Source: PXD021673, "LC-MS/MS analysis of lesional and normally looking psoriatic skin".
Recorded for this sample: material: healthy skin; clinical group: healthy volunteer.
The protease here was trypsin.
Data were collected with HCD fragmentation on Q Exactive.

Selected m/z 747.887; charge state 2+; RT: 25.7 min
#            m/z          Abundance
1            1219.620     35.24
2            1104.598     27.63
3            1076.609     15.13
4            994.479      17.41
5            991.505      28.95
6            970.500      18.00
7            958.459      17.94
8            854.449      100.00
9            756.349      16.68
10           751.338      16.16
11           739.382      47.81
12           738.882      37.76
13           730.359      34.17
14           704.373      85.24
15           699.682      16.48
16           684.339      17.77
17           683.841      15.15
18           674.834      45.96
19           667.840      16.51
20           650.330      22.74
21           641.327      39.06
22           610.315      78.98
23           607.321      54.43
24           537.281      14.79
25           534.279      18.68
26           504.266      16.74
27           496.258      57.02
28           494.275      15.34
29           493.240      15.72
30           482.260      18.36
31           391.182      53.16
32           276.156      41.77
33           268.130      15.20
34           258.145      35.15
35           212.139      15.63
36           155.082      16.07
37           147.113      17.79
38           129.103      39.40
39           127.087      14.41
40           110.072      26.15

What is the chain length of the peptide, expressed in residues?
Number of residues: 12.

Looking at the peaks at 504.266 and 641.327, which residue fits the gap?
Gap of 137.061 observed, consistent with residue mass 137.059 for histidine (H).

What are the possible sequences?
LRNNQIDHIDEK
Conf.: very strong, 99%

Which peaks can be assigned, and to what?
110.072 → Imm-H
129.103 → y1-H2O+
147.113 → y1+
258.145 → y2-H2O+
276.156 → y2+
391.182 → y3+
496.258 → b8++
504.266 → y4+
610.315 → b10++
641.327 → y5+
674.834 → b11++
738.882 → p-H2O++
739.382 → p-NH3++
756.349 → y6+
854.449 → b7+
991.505 → b8+
1104.598 → b9+
1219.620 → b10+

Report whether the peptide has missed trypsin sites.
The number of missed sites is 1: after R2.

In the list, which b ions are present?
b7, b8, b9, b10 and b11.

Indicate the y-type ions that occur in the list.
y1, y2, y3, y4, y5 and y6.

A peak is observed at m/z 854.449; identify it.
That's b7+ at m/z 854.449, in other words the first 7 residues (LRNNQID), charge 1+.